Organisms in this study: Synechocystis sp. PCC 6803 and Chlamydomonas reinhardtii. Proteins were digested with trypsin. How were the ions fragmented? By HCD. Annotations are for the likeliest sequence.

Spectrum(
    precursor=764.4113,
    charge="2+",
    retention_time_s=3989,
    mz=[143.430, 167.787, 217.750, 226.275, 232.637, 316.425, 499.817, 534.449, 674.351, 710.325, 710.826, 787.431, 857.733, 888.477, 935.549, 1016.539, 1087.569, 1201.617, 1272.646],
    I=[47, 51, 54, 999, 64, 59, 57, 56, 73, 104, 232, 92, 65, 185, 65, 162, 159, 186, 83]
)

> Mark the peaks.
{"y5": 674.351, "y6 +L": 787.431, "y7 +T": 888.477, "y8 +Q": 1016.539, "y9 +A": 1087.569, "y10 +N": 1201.617, "y11 +A": 1272.646}

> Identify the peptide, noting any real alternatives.
  AAIANAQTLEEIQR	99%